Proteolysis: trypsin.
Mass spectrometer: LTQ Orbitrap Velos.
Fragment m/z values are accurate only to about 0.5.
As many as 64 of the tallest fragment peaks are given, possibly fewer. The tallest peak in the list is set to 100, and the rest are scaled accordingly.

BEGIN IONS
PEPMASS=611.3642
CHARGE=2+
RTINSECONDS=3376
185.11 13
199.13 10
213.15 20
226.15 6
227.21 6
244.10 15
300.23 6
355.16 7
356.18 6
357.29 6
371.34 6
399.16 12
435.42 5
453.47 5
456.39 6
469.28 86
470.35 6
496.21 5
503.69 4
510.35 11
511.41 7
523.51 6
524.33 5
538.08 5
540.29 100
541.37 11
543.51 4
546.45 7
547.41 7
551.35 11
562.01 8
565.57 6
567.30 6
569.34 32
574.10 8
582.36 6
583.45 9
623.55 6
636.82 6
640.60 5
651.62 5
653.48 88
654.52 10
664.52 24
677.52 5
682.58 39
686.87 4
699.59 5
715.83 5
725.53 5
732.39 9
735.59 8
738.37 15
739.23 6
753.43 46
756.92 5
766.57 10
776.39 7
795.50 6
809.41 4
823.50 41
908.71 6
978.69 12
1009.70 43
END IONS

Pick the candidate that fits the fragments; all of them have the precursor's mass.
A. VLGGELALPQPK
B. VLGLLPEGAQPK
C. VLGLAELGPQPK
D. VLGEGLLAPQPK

Candidate D. A count of matched b and y ions gives 13 for A, 6 for B, 8 for C and 15 for D.

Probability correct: 0.99
Peak labels: [(244.10, "y2+"), (469.28, "y4+"), (540.29, "y5+"), (653.48, "y6+"), (766.57, "y7+"), (823.50, "y8+"), (1009.70, "y10+"), (562.01, "y11++"), (213.15, "b2+"), (399.16, "b4+"), (456.39, "b5+"), (569.34, "b6+"), (682.58, "b7+"), (753.43, "b8+"), (978.69, "b10+"), (226.15, "y2-H2O+"), (227.21, "y2-NH3+"), (355.16, "y3-NH3+"), (551.35, "b6-H2O+"), (664.52, "b7-H2O+"), (735.59, "b8-H2O+"), (185.11, "a2+"), (371.34, "a4+"), (470.35, "y4+ 13C"), (541.37, "y5+ 13C"), (654.52, "y6+ 13C")]